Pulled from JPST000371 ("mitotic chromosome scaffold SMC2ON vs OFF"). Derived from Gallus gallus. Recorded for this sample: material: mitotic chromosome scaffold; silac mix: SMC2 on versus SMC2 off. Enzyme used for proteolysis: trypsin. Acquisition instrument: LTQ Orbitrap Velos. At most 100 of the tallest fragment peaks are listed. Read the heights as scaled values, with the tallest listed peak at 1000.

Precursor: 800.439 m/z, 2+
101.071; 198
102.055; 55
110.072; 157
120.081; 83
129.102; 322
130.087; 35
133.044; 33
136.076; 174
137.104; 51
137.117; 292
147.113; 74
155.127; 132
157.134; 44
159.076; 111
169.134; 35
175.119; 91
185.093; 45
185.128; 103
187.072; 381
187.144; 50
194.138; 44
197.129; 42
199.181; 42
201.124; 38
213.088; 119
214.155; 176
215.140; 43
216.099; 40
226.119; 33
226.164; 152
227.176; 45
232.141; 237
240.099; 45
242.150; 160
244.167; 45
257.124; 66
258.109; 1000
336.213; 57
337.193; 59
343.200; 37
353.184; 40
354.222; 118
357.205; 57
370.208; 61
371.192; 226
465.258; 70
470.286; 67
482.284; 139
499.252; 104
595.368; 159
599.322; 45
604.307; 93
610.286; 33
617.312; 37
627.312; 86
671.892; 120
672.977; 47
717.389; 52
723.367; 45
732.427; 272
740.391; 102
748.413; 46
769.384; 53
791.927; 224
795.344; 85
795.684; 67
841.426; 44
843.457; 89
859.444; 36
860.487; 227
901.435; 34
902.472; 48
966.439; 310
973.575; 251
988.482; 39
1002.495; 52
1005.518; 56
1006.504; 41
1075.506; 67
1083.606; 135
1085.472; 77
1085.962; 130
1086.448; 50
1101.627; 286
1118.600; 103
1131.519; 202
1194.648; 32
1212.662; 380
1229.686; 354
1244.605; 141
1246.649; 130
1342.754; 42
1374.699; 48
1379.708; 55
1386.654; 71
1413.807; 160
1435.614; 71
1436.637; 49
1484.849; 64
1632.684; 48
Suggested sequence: DAALQQLQHLQQAK(+8.01)
Reliability: 0.99
Other contenders: none close
Matched intensity: 64% | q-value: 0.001 | Observed mass: 1598.863 Da
Assignments:
258.109 → b3
187.072 → b2
1212.662 → y10-NH3
1229.686 → y10
137.117 → y1-H2O
1101.627 → y9
732.427 → y6
973.575 → y8
860.487 → y7
371.192 → b4
791.927 → precursor-NH3(2+)
101.071 → immonium Q
214.155 → internal LQ-CO
242.150 → internal LQ
1413.807 → y12
595.368 → y5
110.072 → immonium H
226.164 → y2
482.284 → y4
155.127 → y1
1246.649 → b11
671.892 → y11(2+)
354.222 → y3
159.076 → a2
499.252 → b5
1118.600 → b10
185.128 → internal AL
740.391 → b7
843.457 → y7-NH3
627.312 → b6
465.258 → y4-NH3
257.124 → internal QQ
1484.849 → y13
370.208 → internal LQQ
337.193 → y3-NH3
336.213 → y3-H2O
1005.518 → b9
1374.699 → b12
723.367 → b13(2+)
240.099 → b3-H2O
157.134 → internal AL-CO
1342.754 → y11
353.184 → b4-H2O
988.482 → b9-NH3
343.200 → a4
610.286 → b6-NH3